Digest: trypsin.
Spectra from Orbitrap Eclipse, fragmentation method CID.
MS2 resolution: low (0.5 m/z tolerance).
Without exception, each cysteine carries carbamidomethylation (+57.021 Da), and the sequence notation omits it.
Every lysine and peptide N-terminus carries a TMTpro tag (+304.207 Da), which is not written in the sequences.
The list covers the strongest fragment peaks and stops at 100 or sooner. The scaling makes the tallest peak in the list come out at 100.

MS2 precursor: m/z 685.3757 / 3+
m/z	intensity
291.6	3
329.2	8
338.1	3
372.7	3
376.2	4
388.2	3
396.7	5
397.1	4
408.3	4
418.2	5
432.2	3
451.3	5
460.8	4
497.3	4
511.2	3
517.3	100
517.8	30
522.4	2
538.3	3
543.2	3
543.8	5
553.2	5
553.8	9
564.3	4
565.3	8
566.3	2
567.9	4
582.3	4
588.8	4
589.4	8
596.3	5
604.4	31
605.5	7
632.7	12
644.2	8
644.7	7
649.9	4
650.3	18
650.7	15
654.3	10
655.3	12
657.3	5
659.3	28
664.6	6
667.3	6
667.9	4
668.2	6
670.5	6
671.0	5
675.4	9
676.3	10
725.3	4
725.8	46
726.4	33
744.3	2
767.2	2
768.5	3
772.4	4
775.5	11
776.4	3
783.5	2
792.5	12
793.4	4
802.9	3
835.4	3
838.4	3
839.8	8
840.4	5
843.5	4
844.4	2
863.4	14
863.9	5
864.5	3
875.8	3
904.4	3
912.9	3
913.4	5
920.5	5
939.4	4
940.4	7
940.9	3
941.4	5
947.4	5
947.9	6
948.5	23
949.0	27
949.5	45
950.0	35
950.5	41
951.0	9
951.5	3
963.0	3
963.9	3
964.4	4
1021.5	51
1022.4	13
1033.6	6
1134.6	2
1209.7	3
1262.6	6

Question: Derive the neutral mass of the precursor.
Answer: 2053.105 Da; that is (m/z − 1.00728) times 3.

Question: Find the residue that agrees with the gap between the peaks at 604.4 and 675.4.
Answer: A residue mass of 71.0, that of alanine (A), matches the observed gap of 71.0.

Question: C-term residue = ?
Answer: Arginine (R)

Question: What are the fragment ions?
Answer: 329.2: y3 +PGR; 582.3: y5 +PR; 792.5: y7 +PL; 432.2: y8^2 +A; 920.5: y9 +G; 1033.6: y10 +L; 517.3: y10^2; 725.8: y14^2; 783.5: y15^2 +D; 376.2: b1 +A; 604.4: b3 +LD; 675.4: b4 +A; 835.4: b5 +C; 1021.5: b7 +AD; 1134.6: b8 +L; 1262.6: b10 +GA; 564.3: y5-18; 565.3: y5-17; 775.5: y7-17; 863.4: y8 or b14^2; 566.3: y5-17 iso1; 605.5: b3 iso1; 793.4: y7 iso1; 1022.4: b7 iso1

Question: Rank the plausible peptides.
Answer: ALDACADLGAPLPRPGR - confident, 99%